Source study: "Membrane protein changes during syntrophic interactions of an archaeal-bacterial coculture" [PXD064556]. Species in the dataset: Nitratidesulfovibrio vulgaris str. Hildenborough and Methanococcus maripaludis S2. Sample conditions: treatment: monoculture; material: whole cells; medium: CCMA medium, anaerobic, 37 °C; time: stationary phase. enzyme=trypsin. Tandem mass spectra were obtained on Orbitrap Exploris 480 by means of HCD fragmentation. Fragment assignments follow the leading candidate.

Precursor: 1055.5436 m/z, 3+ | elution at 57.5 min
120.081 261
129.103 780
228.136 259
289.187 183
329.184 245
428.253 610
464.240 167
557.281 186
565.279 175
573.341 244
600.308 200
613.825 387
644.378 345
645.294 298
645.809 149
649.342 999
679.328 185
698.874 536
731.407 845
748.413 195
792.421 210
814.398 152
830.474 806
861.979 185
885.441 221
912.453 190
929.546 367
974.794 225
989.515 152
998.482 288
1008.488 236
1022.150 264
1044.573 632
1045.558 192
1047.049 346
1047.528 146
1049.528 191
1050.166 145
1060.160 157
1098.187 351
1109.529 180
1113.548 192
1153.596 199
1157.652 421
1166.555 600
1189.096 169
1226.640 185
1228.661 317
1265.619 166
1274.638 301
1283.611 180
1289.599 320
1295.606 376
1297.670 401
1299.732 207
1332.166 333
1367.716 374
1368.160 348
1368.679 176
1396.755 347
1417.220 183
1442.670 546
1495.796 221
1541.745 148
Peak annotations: 464.240: y4, 565.279: y5, 679.328: y6, 792.421: y7, 1008.488: y9, 1109.529: y10, 1166.555: y11, 1295.606: y12, 1442.670: y13, 1541.745: y14, 1113.548: b10, 557.281: b10++, 1226.640: b11, 613.825: b11++, 1297.670: b12, 649.342: b12++, 1396.755: b13, 698.874: b13++, 1495.796: b14, 748.413: b14++, 861.979: b16++, 129.103: y1-H2O, 1049.528: precursor-H2O+++, 329.184: LNT internal, 120.081: F immonium
Potential peptides: {"TGQVLEAREEIAVVQVFEGTSELNTSETK": "99%"}
Mods: none
Chemical formula: C135H222N36O51
Mass error: +6.5 ppm
Bonds covered: 15 of 28
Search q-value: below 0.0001
From protein: A-type ATP synthase subunit B (atpB, Q6LYE6)
Neutral mass: 3163.609 Da